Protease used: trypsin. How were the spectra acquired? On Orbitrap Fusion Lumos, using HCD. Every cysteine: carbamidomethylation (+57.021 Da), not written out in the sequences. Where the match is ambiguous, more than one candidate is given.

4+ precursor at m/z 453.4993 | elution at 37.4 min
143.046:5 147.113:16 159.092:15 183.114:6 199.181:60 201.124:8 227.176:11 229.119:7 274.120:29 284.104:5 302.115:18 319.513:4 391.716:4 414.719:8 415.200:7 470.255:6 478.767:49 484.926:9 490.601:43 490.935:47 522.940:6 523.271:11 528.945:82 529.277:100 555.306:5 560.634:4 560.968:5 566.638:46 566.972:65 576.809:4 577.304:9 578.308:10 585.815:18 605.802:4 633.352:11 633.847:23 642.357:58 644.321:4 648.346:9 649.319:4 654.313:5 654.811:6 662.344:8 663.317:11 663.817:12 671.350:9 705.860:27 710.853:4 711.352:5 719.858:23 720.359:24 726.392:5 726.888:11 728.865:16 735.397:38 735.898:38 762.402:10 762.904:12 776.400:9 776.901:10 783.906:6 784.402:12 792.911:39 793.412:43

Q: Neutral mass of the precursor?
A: By the relation M = (m/z − 1.00728) × 4, M is 1809.968 Da.

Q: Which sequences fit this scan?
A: LLDWLVDRRHCSLK
Match confidence: almost certain

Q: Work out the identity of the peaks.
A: y(1) 147.113, W immonium 159.092, internal-SL-H2O 183.114, a(2) 199.181, internal-SL 201.124, b(2) 227.176, internal-LD 229.119, internal-DW-CO 274.120, internal-DW 302.115, y(7)+++ 319.513, internal-LDW 415.200, y(7)-NH3++ 470.255, y(7)++ 478.767, y(11)+++ 490.601, y(11)+++ M+1 490.935, y(12)+++ 528.945, y(12)+++ M+1 529.277, y(13)+++ 566.638, y(13)+++ M+1 566.972, y(9)-H2O++ 576.809, y(9)-NH3++ 577.304, y(9)++ 585.815, y(10)-H2O++ 633.352, y(10)-NH3++ 633.847, y(10)++ 642.357, y(5) 644.321, y(11)-H2O++ 726.392, y(11)-NH3++ 726.888, y(11)++ 735.397, y(11)++ M+1 735.898, b(12)++ 776.400, b(12)++ M+1 776.901, y(12)-H2O++ 783.906, y(12)-NH3++ 784.402, y(12)++ 792.911, y(12)++ M+1 793.412

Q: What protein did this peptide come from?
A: CDK5 regulatory subunit-associated protein 3 (CDK5RAP3, Q96JB5, Homo sapiens), residues 16 to 29.

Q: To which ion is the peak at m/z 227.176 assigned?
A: At m/z 227.176: b(2), corresponding to the first 2 residues (LL), charge 1+.

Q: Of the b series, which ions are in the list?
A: b2 and b12.

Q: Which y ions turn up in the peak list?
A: y1, y5, y7, y9, y10, y11, y12 and y13.